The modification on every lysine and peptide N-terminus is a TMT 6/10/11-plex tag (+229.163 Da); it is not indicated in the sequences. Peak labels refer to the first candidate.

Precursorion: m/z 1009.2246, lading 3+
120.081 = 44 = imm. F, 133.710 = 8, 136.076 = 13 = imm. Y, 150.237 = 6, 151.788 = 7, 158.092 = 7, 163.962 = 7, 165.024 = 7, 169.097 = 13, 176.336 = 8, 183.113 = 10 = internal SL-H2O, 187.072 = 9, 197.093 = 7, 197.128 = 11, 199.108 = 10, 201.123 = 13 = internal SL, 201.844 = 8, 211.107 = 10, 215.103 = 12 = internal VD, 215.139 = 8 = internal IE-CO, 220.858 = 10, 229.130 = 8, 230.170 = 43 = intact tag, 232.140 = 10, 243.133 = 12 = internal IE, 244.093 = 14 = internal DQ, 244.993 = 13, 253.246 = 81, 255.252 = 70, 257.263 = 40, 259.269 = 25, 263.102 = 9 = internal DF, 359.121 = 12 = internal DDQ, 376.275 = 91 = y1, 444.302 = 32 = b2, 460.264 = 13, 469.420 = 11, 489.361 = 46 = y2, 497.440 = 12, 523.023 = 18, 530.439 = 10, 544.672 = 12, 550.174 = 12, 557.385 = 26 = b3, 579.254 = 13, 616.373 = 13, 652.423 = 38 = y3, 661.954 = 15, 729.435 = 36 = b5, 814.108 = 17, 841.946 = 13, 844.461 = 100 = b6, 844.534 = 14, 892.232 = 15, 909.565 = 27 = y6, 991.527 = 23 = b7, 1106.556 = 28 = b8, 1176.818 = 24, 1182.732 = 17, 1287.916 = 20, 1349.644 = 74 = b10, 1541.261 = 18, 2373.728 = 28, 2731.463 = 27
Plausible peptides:
1. TLLGDDFDDQIEVDVIVGSLYLK (90%)
Modifications: only the fixed ones
Molecular formula: C132[13C]8H223N27[15N]2O44
Cleavages seen: 11 of 22
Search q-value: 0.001
From protein: Saccharopine dehydrogenase (NAD(+), L-glutamate-forming) (KIW84_040717, A0A9D4XAT3)
Residues: 621-643
Neutral mass: 3024.652 Da
Stretches of unproven order: T1-L2, G4-D5, D9-Q10, I11-V17, G18-L20

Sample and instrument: Derived from Lathyrus oleraceus subsp. oleraceus. Sample conditions: material: seed protein isolate. The proteins underwent trypsin digestion. Note that the instrument was Q Exactive.